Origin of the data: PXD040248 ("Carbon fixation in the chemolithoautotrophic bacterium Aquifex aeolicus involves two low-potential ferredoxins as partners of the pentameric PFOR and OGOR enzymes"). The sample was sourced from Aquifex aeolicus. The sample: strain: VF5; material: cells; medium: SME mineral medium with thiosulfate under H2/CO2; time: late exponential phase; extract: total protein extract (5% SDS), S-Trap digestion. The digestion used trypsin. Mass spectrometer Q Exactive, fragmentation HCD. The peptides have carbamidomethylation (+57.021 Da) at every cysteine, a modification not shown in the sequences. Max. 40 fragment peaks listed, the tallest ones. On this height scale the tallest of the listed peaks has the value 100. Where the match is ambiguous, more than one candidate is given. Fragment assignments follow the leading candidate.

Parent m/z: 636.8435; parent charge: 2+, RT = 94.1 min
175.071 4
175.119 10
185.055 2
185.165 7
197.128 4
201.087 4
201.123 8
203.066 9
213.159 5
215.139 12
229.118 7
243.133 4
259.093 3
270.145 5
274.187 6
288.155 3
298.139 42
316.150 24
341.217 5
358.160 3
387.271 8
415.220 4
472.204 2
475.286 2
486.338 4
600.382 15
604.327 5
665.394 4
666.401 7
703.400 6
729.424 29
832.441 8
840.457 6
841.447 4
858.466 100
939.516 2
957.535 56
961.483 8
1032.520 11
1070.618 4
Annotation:
175.071	a2
175.119	y1
185.055	b2-H2O
185.165	int. LV-CO
201.123	int. SL
203.066	b2
213.159	int. LV
229.118	int. VE
259.093	int. EE
274.187	y2
288.155	a3
298.139	b3-H2O
316.150	b3
358.160	int. VEE
387.271	y3
415.220	b4
472.204	int. VEEN
486.338	y4
600.382	y5
729.424	y6
840.457	y7-H2O
841.447	y7-NH3
858.466	y7
939.516	y8-H2O
957.535	y8
1070.618	y9
Interpretation: DSLVEENVIVR - firm
Molecular formula: C54H93N15O20; Calculated mass: 1271.6721 Da; Intensity explained: 82%; Bond coverage: 9 of 10; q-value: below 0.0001; Protein match: Bifunctional protein GlmU (glmU, O66863); Residues: 307-317; Measured neutral mass: 1271.672 Da; Residues whose order the peaks leave open: D1-S2
Another precursor seems to contribute: ELAEEVENTIK/2 at m/z 637.83, with b2 243.133, y4 475.286, y5 604.327, y6 703.400, y7 832.441, y8 961.483, y9 1032.520